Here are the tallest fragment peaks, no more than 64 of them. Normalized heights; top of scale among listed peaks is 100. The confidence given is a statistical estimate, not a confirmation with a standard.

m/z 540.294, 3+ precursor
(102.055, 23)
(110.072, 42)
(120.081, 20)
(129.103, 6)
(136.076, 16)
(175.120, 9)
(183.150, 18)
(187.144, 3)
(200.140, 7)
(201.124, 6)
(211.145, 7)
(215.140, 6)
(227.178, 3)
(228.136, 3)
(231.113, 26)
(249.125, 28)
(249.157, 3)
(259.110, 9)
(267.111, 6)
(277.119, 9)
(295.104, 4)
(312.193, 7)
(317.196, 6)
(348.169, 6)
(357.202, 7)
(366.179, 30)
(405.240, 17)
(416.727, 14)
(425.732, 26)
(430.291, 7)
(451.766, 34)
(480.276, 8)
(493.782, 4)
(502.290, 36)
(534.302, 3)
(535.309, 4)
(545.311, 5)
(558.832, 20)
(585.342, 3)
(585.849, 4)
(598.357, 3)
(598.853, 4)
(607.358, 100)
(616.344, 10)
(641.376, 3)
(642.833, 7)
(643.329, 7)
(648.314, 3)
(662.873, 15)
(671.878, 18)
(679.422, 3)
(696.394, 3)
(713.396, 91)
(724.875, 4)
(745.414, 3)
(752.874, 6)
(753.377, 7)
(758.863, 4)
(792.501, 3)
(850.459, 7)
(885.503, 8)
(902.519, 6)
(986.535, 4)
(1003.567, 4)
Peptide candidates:
1) EFEPITPFIDRVR (99%)
Molecular formula: C75H115N19O21
Theoretical neutral mass: 1617.8515 Da
Protein: Predicted ATPase of the ABC class (SAMN02745219_00454, A0A1M6BNC2)
Assignments: 102.055 = a1 | 120.081 = immonium F | 175.120 = y1 | 183.150 = internal PI-CO | 187.144 = internal IT-CO | 211.145 = internal PI | 215.140 = internal IT | 249.125 = a2 | 259.110 = b2-H2O | 277.119 = b2 | 312.193 = internal PIT | 405.240 = y10³⁺ | 430.291 = y3 | 451.766 = y7²⁺ | 493.782 = y8-NH3²⁺ | 502.290 = y8²⁺ | 545.311 = y4 | 558.832 = y9²⁺ | 598.357 = y10-H2O²⁺ | 598.853 = y10-H2O²⁺ isotope | 607.358 = y10²⁺ | 641.376 = y5-NH3 | 662.873 = y11-H2O²⁺ | 671.878 = y11²⁺ | 745.414 = y12²⁺ | 885.503 = y7-NH3 | 902.519 = y7 | 986.535 = y8-NH3 | 1003.567 = y8

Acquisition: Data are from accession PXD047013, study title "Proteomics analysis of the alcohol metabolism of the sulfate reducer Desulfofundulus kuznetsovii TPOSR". The sample was prepared from Desulfofundulus sp. TPOSR. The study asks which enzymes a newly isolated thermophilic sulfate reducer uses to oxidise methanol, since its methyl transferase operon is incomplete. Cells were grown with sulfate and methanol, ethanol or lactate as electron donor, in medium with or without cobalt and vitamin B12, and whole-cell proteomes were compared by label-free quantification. The sample: strain: TPOSR (DSM 110707); genome: GCF_011393055.1; material: cells; treatment: lactate (20 mM) as electron donor; time: mid-exponential phase. Digested with trypsin. Instrument and fragmentation method: Orbitrap Exploris 480, HCD.